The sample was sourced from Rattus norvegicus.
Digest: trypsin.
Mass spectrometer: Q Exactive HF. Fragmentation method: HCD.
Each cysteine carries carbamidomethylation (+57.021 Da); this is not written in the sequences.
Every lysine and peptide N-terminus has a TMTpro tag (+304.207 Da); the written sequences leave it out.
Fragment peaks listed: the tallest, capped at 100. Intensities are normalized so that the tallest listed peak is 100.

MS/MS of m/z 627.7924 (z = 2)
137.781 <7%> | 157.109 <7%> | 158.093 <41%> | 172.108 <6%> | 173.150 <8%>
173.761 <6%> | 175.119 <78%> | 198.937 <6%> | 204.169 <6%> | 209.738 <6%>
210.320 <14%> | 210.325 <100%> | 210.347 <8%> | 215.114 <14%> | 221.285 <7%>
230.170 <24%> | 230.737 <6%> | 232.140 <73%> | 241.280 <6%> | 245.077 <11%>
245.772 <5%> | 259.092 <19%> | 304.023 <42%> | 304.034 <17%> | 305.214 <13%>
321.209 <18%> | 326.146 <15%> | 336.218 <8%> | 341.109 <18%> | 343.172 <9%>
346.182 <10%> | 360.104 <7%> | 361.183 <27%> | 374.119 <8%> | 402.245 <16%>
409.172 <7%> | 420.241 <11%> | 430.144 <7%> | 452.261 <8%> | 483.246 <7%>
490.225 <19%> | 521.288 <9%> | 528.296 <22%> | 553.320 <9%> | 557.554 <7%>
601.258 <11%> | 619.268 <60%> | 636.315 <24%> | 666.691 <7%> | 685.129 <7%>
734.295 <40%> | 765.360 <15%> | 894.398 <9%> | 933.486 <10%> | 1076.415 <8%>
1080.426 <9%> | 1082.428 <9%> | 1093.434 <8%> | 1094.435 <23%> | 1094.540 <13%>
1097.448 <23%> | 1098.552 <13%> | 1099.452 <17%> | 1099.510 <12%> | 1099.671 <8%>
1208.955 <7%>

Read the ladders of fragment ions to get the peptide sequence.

Precursor (2+) at m/z 627.7924: neutral mass 1253.570 Da.

Here is the y series, read from the C-terminus and starting from water plus a proton (19.018):
y1 175.119: +156.101 = R
y2 232.140: +57.021 = G
y3 361.183: +129.043 = E
y4 490.225: +129.042 = E
y5 619.268: +129.043 = E
y6 734.295: +115.027 = D
End of the y ladder to MH+: 520.28 = a gap consistent with D + T, or E + S, after taking off the terminal +304.21

Beginning at a proton (1.007), read the b ions from the N-terminus:
b2 521.288: +520.281 = a gap consistent with D + T, or E + S, after taking off the terminal +304.21
b3 636.315: +115.027 = D
b4 765.360: +129.045 = E
b5 894.398: +129.038 = E
From: last b ion; to: whole peptide (MH+ - H2O); difference: 342.17 = a gap consistent with R + W

So far the sequence reads <gap 520.281>DEEEGR, with masses in place of the unread parts.

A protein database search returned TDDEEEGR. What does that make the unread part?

520.281 Da is [TMTpro]-TD, whose residues add up to 520.282.
Total: 1253.570 Da calculated, 1253.570 Da from the precursor.

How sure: 99%
Fragment ions:
y1-H2O: 157.109
y1-NH3: 158.093
y1: 175.119
y2-NH3: 215.114
y2: 232.140
cleaved tag: 305.214
y3-H2O: 343.172
int(DDE): 360.104
y3: 361.183
int(DEE): 374.119
y4: 490.225
b2: 521.288
y5-H2O: 601.258
y5: 619.268
b3: 636.315
y6: 734.295
b4: 765.360
b5: 894.398